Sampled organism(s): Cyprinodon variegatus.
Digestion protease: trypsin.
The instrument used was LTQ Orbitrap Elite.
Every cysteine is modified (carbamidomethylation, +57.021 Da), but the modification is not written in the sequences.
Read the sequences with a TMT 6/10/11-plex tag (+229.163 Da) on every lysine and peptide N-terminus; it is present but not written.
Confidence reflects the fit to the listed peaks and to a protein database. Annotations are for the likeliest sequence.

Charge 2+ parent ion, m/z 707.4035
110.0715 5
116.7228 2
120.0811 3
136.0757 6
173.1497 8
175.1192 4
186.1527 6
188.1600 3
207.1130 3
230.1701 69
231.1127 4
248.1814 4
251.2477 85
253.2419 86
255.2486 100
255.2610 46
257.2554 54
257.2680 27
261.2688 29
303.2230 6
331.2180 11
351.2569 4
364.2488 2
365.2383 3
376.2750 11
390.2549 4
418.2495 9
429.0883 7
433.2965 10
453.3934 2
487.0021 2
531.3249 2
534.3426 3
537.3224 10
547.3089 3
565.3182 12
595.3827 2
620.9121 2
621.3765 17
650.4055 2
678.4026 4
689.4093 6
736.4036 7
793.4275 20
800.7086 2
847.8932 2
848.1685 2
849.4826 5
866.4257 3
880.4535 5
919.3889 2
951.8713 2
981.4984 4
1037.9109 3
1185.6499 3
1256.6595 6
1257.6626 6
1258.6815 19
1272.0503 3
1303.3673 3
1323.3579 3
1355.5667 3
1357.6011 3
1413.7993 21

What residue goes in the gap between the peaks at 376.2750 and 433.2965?
It works out to 57.0215, which fits glycine (G) (residue mass 57.0215).

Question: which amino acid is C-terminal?
K, lysine.

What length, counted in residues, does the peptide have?
It has 9 residues.

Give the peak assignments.
376.2750 (y1 +K), 433.2965 (y2 +G), 534.3426 (y3 +T), 621.3765 (y4 +S), 736.4036 (y5 +D), 849.4826 (y6 +L), 331.2180 (b1 +T), 418.2495 (b2 +S), 565.3182 (b3 +F), 678.4026 (b4 +L), 793.4275 (b5 +D), 880.4535 (b6 +S), 981.4984 (b7 +T), 547.3089 (b3-H2O), 303.2230 (a1), 390.2549 (a2), 537.3224 (a3), 650.4055 (a4), 1413.7993 (prec), 120.0811 (immonium F), 230.1701 (cleaved tag)

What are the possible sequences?
TSFLDSTGK, 99%

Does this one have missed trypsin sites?
It has none.

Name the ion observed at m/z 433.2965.
That's y2 at m/z 433.2965, in other words the last 2 residues (GK), charge 1+.

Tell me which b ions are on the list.
b1, b2, b3, b4, b5, b6 and b7.

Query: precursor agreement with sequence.
The error is +0.5 ppm, given a calculated m/z of 707.4031.